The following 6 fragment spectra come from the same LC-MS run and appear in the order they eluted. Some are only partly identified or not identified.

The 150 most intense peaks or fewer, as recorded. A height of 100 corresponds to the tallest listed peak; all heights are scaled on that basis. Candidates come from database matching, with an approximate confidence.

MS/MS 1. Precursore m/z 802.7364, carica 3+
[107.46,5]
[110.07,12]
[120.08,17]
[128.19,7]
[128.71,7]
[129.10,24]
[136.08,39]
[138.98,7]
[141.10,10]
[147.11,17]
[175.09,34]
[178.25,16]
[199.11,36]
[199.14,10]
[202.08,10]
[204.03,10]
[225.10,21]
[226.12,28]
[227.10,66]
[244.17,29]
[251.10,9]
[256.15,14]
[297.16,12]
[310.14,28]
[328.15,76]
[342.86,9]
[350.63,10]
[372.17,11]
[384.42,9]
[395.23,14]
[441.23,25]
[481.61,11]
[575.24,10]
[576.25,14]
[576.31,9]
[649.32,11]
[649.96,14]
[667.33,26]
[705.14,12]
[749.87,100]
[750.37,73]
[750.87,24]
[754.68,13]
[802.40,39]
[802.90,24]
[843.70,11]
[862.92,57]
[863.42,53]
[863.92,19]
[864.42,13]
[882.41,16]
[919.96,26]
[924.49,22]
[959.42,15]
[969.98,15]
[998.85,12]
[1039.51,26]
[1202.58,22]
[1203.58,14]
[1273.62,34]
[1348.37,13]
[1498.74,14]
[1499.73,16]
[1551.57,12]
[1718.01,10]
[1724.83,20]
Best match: AGIPETLPEPQAYDTSINH(+57.02)APK, probability 35%
Peak annotations:
- immonium H, 110.07
- y1-H2O, 129.10
- immonium Y, 136.08
- y1, 147.11
- y2, 244.17
- PQA internal, 297.16
- PET-H2O internal, 310.14
- PET internal, 328.15
- IPET internal, 441.23
- PQAYD internal, 575.24
- PETLPE internal, 667.33
- y13(2+), 749.87
- y13(2+) iso1, 750.37
- y13(2+) iso2, 750.87
- y15(2+), 862.92
- y15(2+) iso1, 863.42
- y15(2+) iso2, 863.92
- y15(2+) iso3, 864.42
- y8, 924.49
- y17(2+), 969.98
- y9, 1039.51
- y10, 1202.58
- y10 iso1, 1203.58
- y11, 1273.62
- y13, 1498.74
- y13 iso1, 1499.73
- y15, 1724.83

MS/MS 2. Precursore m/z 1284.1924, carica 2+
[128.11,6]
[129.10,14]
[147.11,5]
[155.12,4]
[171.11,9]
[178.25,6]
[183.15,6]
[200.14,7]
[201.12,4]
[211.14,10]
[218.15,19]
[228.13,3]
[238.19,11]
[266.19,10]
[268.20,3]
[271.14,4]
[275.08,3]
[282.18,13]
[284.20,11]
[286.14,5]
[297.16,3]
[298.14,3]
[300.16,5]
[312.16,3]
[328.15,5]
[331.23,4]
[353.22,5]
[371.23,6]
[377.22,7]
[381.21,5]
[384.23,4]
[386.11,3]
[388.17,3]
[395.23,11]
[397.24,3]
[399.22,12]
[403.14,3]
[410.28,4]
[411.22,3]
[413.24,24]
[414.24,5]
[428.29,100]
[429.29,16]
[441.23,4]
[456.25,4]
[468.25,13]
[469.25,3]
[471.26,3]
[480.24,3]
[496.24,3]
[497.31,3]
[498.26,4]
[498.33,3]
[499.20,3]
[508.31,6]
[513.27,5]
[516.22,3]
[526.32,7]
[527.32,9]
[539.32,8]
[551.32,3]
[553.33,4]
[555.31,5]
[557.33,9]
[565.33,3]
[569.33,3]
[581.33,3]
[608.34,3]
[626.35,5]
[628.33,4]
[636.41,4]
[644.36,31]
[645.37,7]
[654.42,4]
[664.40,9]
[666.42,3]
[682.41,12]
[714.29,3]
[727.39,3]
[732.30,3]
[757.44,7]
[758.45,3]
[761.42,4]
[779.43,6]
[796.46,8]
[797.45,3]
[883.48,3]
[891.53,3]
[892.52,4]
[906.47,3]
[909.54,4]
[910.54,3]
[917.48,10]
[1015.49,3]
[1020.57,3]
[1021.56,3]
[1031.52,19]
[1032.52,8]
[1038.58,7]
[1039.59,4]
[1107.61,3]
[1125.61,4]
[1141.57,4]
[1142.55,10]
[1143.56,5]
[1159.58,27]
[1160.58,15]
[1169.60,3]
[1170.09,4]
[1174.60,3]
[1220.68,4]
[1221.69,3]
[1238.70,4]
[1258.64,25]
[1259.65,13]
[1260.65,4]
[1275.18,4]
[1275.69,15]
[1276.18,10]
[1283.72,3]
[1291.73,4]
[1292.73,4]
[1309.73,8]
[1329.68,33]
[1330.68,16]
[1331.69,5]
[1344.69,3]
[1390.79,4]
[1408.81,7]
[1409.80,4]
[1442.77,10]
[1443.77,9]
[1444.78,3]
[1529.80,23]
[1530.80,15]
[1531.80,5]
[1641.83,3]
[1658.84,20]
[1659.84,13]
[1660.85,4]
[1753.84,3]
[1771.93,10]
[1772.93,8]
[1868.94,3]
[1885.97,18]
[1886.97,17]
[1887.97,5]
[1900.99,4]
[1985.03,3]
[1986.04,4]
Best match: (+42.01)-IKEIGVNLESLAVQNC(+57.02)ISEPLAK, probability 85%
Peak annotations:
- a1, 128.11
- y1-H2O, 129.10
- y1, 147.11
- IG internal, 171.11
- PL-CO internal, 183.15
- y2-H2O, 200.14
- y2-NH3, 201.12
- PL internal, 211.14
- y2, 218.15
- NL internal, 228.13
- b2-H2O, 266.19
- GVN internal, 271.14
- NC(+57.02) internal, 275.08
- PLA internal, 282.18
- b2, 284.20
- EIG internal, 300.16
- y3, 331.23
- KEI-H2O internal, 353.22
- KEI internal, 371.23
- IGVN internal, 384.23
- NC(+57.02)I internal, 388.17
- b3-H2O, 395.23
- EIGV internal, 399.22
- QNC(+57.02) internal, 403.14
- y4-H2O, 410.28
- EPLA internal, 411.22
- b3, 413.24
- b3 iso1, 414.24
- y4, 428.29
- y4 iso1, 429.29
- VNLE internal, 456.25
- a4, 498.33
- b4-H2O, 508.31
- QNC(+57.02)I internal, 516.22
- b4, 526.32
- y5-H2O, 539.32
- y5, 557.33
- b5-H2O, 565.33
- y6-H2O, 626.35
- y6, 644.36
- y6 iso1, 645.37
- a6, 654.42
- b6-H2O, 664.40
- b6, 682.41
- y7, 757.44
- y7 iso1, 758.45
- b7-NH3, 779.43
- b7, 796.46
- b7 iso1, 797.45
- b8-H2O, 891.53
- b8, 909.54
- b8 iso1, 910.54
- y8, 917.48
- b9-H2O, 1020.57
- b9-NH3, 1021.56
- y9, 1031.52
- y9 iso1, 1032.52
- b9, 1038.58
- b9 iso1, 1039.59
- b10-H2O, 1107.61
- b10, 1125.61
- y10-H2O, 1141.57
- y10-NH3, 1142.55
- y10-NH3 iso1, 1143.56
- y10, 1159.58
- y10 iso1, 1160.58
- b11-H2O, 1220.68
- b11-H2O iso1, 1221.69
- b11, 1238.70
- y11, 1258.64
- y11 iso1, 1259.65
- y11 iso2, 1260.65
- prec-H2O(2+), 1275.18
- prec-NH3(2+), 1275.69
- prec-NH3(2+) iso1, 1276.18
- b12-H2O, 1291.73
- b12-H2O iso1, 1292.73
- b12, 1309.73
- y12, 1329.68
- y12 iso1, 1330.68
- y12 iso2, 1331.69
- b13-H2O, 1390.79
- b13, 1408.81
- b13 iso1, 1409.80
- y13, 1442.77
- y13 iso1, 1443.77
- y13 iso2, 1444.78
- y14, 1529.80
- y14 iso1, 1530.80
- y14 iso2, 1531.80
- y15, 1658.84
- y15 iso1, 1659.84
- y15 iso2, 1660.85
- y16, 1771.93
- y16 iso1, 1772.93
- y17, 1885.97
- y17 iso1, 1886.97
- y17 iso2, 1887.97
- y18, 1985.03
- y18 iso1, 1986.04

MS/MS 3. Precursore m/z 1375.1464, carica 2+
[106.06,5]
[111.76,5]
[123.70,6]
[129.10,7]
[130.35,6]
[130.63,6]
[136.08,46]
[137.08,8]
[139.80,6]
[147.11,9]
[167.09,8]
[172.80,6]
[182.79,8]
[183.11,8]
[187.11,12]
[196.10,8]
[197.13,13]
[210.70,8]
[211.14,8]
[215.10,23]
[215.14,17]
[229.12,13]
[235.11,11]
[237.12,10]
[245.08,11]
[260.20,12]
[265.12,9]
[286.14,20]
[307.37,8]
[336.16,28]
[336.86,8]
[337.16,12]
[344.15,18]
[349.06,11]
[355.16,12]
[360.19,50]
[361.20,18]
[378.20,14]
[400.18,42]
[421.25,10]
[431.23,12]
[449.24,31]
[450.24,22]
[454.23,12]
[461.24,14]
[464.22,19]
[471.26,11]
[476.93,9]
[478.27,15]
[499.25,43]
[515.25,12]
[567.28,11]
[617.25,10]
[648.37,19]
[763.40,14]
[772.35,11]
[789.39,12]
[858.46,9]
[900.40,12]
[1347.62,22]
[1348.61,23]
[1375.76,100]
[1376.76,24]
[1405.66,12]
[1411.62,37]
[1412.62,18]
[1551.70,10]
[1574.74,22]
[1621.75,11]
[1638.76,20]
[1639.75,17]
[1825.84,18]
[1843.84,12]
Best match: DVANVSGEQIVN(+0.98)IGSQDM(+15.99)NDTVWLK, probability 45% / DVANVSGEQIVNIGSQDM(+15.99)N(+0.98)DTVWLK, probability 25% / DVANVSGEQIVNIGSQ(+0.98)DM(+15.99)NDTVWLK, probability 5%
Peak annotations for the leading candidate:
- y1-H2O, 129.10
- y1, 147.11
- a2, 187.11
- b2, 215.10
- y2, 260.20
- b3, 286.14
- b4, 400.18
- a5, 471.26
- b5, 499.25
- b8, 772.35
- b9, 900.40

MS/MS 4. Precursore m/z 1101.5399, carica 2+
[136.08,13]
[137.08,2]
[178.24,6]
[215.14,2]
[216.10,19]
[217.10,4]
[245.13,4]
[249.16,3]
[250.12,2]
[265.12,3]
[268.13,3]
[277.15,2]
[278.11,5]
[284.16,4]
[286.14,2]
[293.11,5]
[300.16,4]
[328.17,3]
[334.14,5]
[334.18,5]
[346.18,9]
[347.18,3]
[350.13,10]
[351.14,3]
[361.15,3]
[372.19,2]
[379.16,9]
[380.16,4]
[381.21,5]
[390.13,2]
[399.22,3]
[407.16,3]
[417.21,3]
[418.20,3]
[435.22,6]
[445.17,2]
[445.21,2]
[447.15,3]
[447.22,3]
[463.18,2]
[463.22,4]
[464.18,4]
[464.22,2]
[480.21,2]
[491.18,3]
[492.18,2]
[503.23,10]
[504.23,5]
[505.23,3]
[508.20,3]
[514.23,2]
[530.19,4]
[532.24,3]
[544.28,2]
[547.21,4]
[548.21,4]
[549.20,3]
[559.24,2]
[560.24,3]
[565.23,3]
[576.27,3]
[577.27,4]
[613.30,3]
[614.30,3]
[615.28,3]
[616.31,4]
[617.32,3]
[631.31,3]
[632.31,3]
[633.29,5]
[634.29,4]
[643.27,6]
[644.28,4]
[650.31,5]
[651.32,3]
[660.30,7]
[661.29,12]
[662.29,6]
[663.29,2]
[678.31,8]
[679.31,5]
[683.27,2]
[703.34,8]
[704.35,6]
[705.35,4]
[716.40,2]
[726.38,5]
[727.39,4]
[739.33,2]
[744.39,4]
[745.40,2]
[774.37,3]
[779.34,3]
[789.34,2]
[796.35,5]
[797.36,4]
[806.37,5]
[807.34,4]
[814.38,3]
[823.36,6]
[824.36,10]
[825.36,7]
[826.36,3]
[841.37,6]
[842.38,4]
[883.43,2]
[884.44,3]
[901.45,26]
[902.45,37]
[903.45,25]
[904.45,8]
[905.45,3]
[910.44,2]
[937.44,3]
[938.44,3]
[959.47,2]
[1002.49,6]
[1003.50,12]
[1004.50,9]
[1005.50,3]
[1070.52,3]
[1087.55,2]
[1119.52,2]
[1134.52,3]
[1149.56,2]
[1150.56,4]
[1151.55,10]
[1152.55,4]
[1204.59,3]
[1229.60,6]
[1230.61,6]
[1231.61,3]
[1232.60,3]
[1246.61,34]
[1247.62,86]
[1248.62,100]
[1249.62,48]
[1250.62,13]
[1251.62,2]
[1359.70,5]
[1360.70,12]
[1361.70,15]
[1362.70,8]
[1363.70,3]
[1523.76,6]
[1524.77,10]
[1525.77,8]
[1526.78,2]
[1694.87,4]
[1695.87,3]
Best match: no confident match

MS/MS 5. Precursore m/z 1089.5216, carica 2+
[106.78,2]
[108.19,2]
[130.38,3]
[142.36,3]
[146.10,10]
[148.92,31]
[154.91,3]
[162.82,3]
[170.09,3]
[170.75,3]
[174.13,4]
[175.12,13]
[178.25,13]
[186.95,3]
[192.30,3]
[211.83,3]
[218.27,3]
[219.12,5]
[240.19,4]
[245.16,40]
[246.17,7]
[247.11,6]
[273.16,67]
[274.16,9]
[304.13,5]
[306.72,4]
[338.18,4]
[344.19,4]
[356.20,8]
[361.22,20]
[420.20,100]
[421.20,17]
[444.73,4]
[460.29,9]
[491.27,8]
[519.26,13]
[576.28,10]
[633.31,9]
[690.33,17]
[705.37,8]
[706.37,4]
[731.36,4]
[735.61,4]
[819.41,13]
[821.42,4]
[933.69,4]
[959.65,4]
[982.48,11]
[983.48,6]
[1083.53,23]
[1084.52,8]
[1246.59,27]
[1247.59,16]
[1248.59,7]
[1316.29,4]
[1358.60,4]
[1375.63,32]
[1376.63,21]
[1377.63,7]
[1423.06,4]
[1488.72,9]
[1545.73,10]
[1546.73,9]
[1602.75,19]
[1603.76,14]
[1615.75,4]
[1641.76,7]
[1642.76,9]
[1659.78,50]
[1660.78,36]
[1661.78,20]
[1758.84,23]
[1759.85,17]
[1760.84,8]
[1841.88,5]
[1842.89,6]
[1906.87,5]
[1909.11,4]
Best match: (+26.02)-VFM(+15.99)VGGGLEYTYNNMVSVR, probability 90%
Peak annotations:
- y1, 175.12
- M(+15.99)V-CO internal, 219.12
- a2, 245.16
- a2 iso1, 246.17
- M(+15.99)V internal, 247.11
- b2, 273.16
- b2 iso1, 274.16
- M(+15.99)VG internal, 304.13
- y3-NH3, 344.19
- b3-CH4SO, 356.20
- y3, 361.22
- b3, 420.20
- b3 iso1, 421.20
- y4, 460.29
- a4, 491.27
- b4, 519.26
- b5, 576.28
- b6, 633.31
- b7, 690.33
- y6, 705.37
- y7, 819.41
- y8, 982.48
- y8 iso1, 983.48
- y9, 1083.53
- y9 iso1, 1084.52
- y10, 1246.59
- y10 iso1, 1247.59
- y10 iso2, 1248.59
- y11-NH3, 1358.60
- y11, 1375.63
- y11 iso1, 1376.63
- y11 iso2, 1377.63
- y12, 1488.72
- y13, 1545.73
- y13 iso1, 1546.73
- y14, 1602.75
- y14 iso1, 1603.76
- y15-H2O, 1641.76
- y15-NH3, 1642.76
- y15, 1659.78
- y15 iso1, 1660.78
- y15 iso2, 1661.78
- y16, 1758.84
- y16 iso1, 1759.85
- y16 iso2, 1760.84
- y17-CH4SO, 1841.88
- y17-CH4SO iso1, 1842.89

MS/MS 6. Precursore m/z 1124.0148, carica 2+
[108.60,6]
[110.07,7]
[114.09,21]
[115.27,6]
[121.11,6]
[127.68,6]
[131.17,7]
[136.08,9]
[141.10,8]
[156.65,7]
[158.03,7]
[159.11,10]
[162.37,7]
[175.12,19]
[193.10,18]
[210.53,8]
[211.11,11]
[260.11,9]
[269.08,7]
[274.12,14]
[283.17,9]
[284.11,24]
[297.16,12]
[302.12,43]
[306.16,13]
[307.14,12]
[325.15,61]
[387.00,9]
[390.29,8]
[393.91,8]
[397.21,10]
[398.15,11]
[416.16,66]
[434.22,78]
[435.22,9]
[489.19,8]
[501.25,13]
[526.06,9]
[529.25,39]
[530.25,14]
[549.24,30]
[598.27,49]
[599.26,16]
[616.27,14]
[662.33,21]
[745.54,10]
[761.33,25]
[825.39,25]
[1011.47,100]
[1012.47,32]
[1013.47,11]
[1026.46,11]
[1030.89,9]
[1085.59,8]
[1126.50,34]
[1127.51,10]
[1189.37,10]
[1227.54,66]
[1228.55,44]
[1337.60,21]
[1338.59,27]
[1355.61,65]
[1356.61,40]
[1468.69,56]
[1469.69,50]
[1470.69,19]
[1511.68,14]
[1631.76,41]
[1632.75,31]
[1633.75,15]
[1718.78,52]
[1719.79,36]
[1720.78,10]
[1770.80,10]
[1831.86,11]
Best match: (+42.01)-VC(+57.02)NLSYLQTDWYIDQMR, probability 90%
Peak annotations:
- a1, 114.09
- immonium Y, 136.08
- y1, 175.12
- QM internal, 260.11
- a2, 274.12
- b2-H2O, 284.11
- b2, 302.12
- y2, 306.16
- b3-H2O, 398.15
- b3, 416.16
- y3, 434.22
- y3 iso1, 435.22
- a4, 501.25
- b4, 529.25
- b4 iso1, 530.25
- y4, 549.24
- b5-H2O, 598.27
- b5, 616.27
- y5, 662.33
- b6-H2O, 761.33
- y6, 825.39
- y7, 1011.47
- y7 iso1, 1012.47
- y7 iso2, 1013.47
- y8, 1126.50
- y8 iso1, 1127.51
- y9, 1227.54
- y9 iso1, 1228.55
- y10-H2O, 1337.60
- y10-NH3, 1338.59
- y10, 1355.61
- y10 iso1, 1356.61
- y11, 1468.69
- y11 iso1, 1469.69
- y11 iso2, 1470.69
- y12, 1631.76
- y12 iso1, 1632.75
- y12 iso2, 1633.75
- y13, 1718.78
- y13 iso1, 1719.79
- y13 iso2, 1720.78
- y14, 1831.86

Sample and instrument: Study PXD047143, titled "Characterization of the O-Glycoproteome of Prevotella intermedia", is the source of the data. The sample was taken from Prevotella intermedia ATCC 25611 = DSM 20706. Experimental condition: strain: ATCC 25611. Digested with trypsin. Instrument: Orbitrap Fusion Lumos.